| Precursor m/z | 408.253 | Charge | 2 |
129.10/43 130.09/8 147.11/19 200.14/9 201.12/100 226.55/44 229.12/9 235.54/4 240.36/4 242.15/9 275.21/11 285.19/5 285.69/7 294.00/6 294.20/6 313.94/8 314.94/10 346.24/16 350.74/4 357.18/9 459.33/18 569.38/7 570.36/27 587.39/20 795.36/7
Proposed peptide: DLQLAKK (99%)
Mods: none
Molecular formula: C36H66N10O11
Intensity explained: 77%
Bonds covered: 6 of 6
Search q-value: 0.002
From protein: ABC-type dipeptide transport system, periplasmic component (Ferpe_0409, H9UAK6)
Protein positions: 598-604
Protein's organism: Fervidobacterium pennivorans
Measured neutral mass: 814.491 Da
Residues the ladder does not order: none
Fragment assignments: 129.10 -> y1-H2O, 130.09 -> y1-NH3, 147.11 -> y1, 200.14 -> internal-AK, 201.12 -> a2, 229.12 -> b2, 242.15 -> internal-LQ, 275.21 -> y2, 285.69 -> y5-NH3²⁺, 294.20 -> y5²⁺, 346.24 -> y3, 350.74 -> y6²⁺, 357.18 -> b3, 459.33 -> y4, 570.36 -> y5-NH3, 587.39 -> y5

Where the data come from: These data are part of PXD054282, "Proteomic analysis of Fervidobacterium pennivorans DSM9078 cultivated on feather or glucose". The sample was obtained from Fervidobacterium pennivorans DSM 9078. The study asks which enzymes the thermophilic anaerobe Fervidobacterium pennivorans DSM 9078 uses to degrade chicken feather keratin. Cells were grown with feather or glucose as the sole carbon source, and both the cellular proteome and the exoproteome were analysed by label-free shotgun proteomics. Conditions of this sample: strain: DSM 9078; genome: CP003260. Digestion was done with trypsin. Recorded on Orbitrap Exploris 480.